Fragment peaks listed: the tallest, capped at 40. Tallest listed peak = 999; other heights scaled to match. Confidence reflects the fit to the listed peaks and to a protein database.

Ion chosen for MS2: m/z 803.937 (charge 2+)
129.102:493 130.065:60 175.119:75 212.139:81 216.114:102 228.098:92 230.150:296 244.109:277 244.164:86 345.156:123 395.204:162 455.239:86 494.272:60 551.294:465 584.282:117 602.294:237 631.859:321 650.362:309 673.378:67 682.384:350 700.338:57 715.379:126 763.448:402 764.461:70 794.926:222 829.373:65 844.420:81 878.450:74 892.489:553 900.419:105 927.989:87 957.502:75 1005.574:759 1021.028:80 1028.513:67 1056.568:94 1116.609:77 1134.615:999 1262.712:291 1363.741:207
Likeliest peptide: GWTKELELVGVGYR (prob. 99%)
Mods: none; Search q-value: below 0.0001; Protein match: Large ribosomal subunit protein uL6 (rplF, F0RF07); Position in protein: 81-94
Fragment ions:
175.119  y1
212.139  TK-H2O internal
216.114  a2
230.150  TK internal
244.109  b2
345.156  b3
395.204  y3
455.239  b4-H2O
494.272  y4
551.294  y5
584.282  b5-H2O
602.294  b5
631.859  y11++
650.362  y6
673.378  y12-H2O++
682.384  y12++
715.379  b6
763.448  y7
794.926  prec-H2O++
844.420  b7
892.489  y8
957.502  b8
1005.574  y9
1056.568  b9
1116.609  y10-H2O
1134.615  y10
1262.712  y11

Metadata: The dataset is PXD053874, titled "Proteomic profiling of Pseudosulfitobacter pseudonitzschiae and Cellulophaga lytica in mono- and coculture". Organisms in this study: Cellulophaga lytica and Pseudosulfitobacter pseudonitzschiae. The sample: material: cells from agar colonies; medium: RMAR agar (1.2% agar). Proteins were subjected to digestion with trypsin. Fragment spectra were generated by HCD and measured on Orbitrap Exploris 480.